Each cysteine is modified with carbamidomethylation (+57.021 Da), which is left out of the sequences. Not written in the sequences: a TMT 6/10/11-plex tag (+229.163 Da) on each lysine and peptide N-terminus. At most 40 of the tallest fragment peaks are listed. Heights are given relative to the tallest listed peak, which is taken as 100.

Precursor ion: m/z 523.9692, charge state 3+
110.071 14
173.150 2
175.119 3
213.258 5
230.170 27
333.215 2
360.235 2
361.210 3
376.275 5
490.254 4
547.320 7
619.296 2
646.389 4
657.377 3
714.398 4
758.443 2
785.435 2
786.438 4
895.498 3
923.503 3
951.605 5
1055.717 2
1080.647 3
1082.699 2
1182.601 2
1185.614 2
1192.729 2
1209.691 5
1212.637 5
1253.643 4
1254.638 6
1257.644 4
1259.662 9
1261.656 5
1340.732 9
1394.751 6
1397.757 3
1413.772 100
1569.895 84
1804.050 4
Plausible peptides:
1) MEESMKK: fairly confident
Mods: only the fixed ones; Precursor error: -1.1 ppm; Explained intensity: 38%; Bond coverage: 4 of 6; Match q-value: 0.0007; Protein match: Heterogeneous nuclear ribonucleoprotein M (HNRNPM, P52272); Position in protein: 121-127
Explained peaks:
  230.17 intact tag
  333.22 a(1)
  361.21 b(1)
  376.28 y(1)
  490.25 b(2)
  619.30 b(3)
  951.61 y(4)
  1080.65 y(5)
  1209.69 y(6)
  1569.90 prec

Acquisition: Sample origin: Homo sapiens. Experimental condition: material: esophageal biopsy; multiplexed: Barrett's esophagus, paired adjacent normal and non-Barrett's control biopsies. Digested with trypsin. Spectra from Q Exactive HF-X. Fragment peaks have been charge-reduced to 1+ wherever their charge could be determined.